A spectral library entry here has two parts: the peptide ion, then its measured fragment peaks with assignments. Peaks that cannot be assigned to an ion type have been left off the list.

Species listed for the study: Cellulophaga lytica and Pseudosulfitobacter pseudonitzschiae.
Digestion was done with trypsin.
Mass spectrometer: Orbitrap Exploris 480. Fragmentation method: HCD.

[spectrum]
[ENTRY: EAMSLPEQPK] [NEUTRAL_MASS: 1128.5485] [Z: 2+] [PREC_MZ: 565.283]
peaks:
102.055;2.7 = a1+
104.053;16.9 = M immonium
129.102;1.6 = y1-H2O+
173.092;14.1 = a2+
183.077;6.4 = b2-H2O+
191.085;3.1 = int(MS-CO)
201.068;4.5 = int(MS-H2O)
201.088;18.1 = b2+
219.080;3.7 = int(MS)
226.156;1.6 = y2-H2O+
227.103;3.1 = int(PE)
244.165;11.8 = y2+
299.664;5.3 = y5++
314.115;10.3 = b3-H2O+
354.216;3.7 = y3-H2O+
356.210;2.8 = y6++
372.224;4.8 = y3+
401.148;13.6 = b4-H2O+
419.162;2.2 = b4+
483.258;1.6 = y4-H2O+
501.267;2.7 = y4+
514.234;1.7 = b5-H2O+
598.320;100.0 = y5+
711.405;16.1 = y6+
798.436;32.2 = y7+
929.477;15.6 = y8+
Certainty: 99%

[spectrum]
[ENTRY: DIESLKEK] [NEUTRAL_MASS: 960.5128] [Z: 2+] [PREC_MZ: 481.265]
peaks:
102.056;3.8 = E immonium
129.102;33.8 = y1-H2O+
130.086;8.6 = y1-NH3+
147.113;19.0 = y1+
201.124;100.0 = a2+
229.118;17.6 = b2+
358.207;7.0 = y6-H2O++
404.250;7.6 = y3+
423.754;4.9 = y7++
458.264;4.3 = int(ESLK)
517.337;5.9 = y4+
604.368;22.7 = y5+
715.399;16.4 = y6-H2O+
733.410;72.6 = y6+
Certainty: 99%